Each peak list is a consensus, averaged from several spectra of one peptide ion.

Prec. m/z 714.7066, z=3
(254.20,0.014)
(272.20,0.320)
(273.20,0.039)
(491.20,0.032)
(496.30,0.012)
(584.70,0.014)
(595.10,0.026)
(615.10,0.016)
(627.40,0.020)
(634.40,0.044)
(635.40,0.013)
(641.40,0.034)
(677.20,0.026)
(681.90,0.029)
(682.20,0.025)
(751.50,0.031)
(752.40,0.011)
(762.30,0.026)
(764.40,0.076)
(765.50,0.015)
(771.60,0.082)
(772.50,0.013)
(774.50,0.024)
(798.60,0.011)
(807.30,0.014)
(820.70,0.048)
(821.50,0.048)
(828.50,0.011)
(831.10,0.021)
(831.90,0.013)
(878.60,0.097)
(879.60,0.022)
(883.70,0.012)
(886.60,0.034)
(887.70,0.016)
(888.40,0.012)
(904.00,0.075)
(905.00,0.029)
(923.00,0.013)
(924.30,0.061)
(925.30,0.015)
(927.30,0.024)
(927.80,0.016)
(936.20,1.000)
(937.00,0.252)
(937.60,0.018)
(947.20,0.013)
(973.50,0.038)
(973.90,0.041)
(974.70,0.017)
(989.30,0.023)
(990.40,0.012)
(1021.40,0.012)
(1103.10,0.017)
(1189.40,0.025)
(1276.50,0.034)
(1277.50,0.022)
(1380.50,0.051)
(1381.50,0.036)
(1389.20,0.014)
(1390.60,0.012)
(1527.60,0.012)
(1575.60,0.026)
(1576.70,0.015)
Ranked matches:
  VPVWLSSITHM[Oxidation]LFLDDPR [0.99]
PTMs: oxidation on M11; Monoisotopic mass: 2141.0979 Da; Cleavages seen: 10 of 17; Protein match: Putative lysine N-acyltransferase C17G9.06c (SPBC17G9.06c, Q9UUE3); Organism: Schizosaccharomyces pombe; Order taken from the database: V1-P2, V3-W4, S7-M11, P17-R18
Assignments: 272.20 -> y(2); 595.10 -> b(5); 634.40 -> b(11)++; 682.20 -> b(6); 762.30 -> y(6); 764.40 -> b(13)++; 774.50 -> y(13)++; 820.70 -> b(14)++; 831.10 -> y(14)++; 878.60 -> b(15)++; 936.20 -> b(16)++; 973.50 -> y(16)++; 1380.50 -> b(12); 1381.50 -> b(12) 13C; 1527.60 -> b(13)

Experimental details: Organism(s): Schizosaccharomyces pombe. Fragmented using CID. Fragment m/z values are accurate only to about 0.5.